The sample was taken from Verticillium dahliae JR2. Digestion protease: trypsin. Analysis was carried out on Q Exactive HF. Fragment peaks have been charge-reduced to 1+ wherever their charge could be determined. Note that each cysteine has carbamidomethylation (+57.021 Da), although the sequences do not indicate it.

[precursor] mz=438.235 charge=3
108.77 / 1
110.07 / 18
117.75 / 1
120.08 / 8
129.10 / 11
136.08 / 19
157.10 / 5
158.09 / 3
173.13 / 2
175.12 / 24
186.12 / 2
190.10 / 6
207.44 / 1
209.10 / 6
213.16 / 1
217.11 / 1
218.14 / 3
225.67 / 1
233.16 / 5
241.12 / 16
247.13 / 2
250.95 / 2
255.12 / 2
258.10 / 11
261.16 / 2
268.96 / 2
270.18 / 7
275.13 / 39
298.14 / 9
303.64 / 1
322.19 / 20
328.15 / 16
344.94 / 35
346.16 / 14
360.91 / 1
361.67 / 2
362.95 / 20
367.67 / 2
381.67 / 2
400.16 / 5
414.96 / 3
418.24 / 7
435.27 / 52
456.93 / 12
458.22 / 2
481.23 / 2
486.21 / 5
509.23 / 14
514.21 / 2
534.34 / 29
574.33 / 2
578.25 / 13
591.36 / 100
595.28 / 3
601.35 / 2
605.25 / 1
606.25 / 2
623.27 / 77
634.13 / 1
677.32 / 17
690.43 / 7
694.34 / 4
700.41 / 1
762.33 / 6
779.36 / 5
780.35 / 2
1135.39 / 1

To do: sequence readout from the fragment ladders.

The precursor sits at m/z 438.235 with charge 3+, so the neutral mass is 1311.683 Da.

Reading from the C-terminal end, the y series starts at water plus a proton (19.018):
y1 175.12: +156.10 = R
y2 322.19: +147.07 = F
y3 435.27: +113.08 = L/I
y4 534.34: +99.07 = V
y5 591.36: +57.02 = G
y6 690.43: +99.07 = V
Beyond the last y ion, up to the whole peptide (MH+): 622.26 = an unassigned stretch

Beginning at a proton (1.007), read the b ions from the N-terminus:
b2 275.13: +274.12 = possibly H + H
b3 346.16: +71.03 = A
b4 509.23: +163.07 = Y
b5 623.27: +114.04 = N
b(n) 779.36: +156.09 = a mass that would fit R, or G + V

So far the sequence reads [gap 274.12]AYNVGVLFR, with masses in place of the unread parts. Read L as L or I.

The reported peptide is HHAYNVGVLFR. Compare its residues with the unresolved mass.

Gap 274.12 -> HH (274.118)
The whole peptide comes to 1311.684 Da, against 1311.683 measured.

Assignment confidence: firm
Fragment assignments: 175.12 y1, 322.19 y2, 435.27 y3, 218.14 y3++, 534.34 y4, 591.36 y5, 690.43 y6, 275.13 b2, 346.16 b3, 509.23 b4, 255.12 b4++, 623.27 b5, 361.67 b6++, 779.36 b7, 158.09 y1-NH3, 418.24 y3-NH3, 328.15 b3-H2O, 606.25 b5-NH3, 762.33 b7-NH3, 381.67 b7-NH3++, 247.13 a2, 481.23 a4, 595.28 a5, 129.10 internal VG-CO, 157.10 internal VG, 209.10 internal HA, 213.16 internal VL, 233.16 internal LF-CO, 261.16 internal LF, 270.18 internal GVL, 486.21 internal HAYN, 110.07 imm. H, 120.08 imm. F, 136.08 imm. Y